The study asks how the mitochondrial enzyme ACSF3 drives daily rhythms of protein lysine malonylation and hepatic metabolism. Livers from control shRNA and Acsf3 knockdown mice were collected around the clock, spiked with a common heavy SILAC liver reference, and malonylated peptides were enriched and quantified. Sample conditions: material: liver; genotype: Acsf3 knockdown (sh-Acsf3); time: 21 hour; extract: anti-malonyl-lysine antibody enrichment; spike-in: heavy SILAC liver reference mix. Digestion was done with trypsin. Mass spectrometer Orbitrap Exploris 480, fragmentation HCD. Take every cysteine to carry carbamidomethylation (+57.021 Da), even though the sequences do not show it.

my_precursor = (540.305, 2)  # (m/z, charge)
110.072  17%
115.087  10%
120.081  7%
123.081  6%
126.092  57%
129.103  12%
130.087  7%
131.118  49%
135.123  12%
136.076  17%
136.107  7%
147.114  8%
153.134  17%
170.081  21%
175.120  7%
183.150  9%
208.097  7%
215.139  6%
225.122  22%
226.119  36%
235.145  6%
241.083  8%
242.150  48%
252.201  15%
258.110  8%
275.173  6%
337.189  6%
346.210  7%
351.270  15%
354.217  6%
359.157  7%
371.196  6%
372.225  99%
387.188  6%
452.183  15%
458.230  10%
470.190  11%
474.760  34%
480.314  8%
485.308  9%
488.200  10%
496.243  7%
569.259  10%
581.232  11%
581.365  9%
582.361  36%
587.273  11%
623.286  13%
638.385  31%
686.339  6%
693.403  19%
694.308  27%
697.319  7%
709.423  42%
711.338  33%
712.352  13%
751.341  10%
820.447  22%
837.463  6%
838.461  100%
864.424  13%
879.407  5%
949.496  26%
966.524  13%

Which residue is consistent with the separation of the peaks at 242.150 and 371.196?
The residue mass of glutamate (E) is 129.043, which matches the gap of 129.046.

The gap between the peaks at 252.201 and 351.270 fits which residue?
Observed 99.069, residue mass 99.068, matched to valine (V).

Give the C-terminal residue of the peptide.
Lysine, written K.

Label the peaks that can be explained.
135.12: y1-H2O, 136.11: y1-NH3, 153.13: y1, 225.12: b2-NH3, 242.15: b2, 252.20: y2, 258.11: int EAG, 346.21: y7-H2O²⁺, 351.27: y3, 359.16: int EAGT, 371.20: b3, 387.19: int GTEV, 474.76: y9-H2O²⁺, 480.31: y4, 581.37: y5, 638.39: y6, 709.42: y7, 711.34: b7-H2O, 820.45: y8-H2O, 838.46: y8, 949.50: y9-NH3, 966.52: y9

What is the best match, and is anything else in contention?
IQEAGTEVVK(+6) (99%)

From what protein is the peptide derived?
Malate dehydrogenase, mitochondrial (Mdh2, P08249), residues 230 to 239.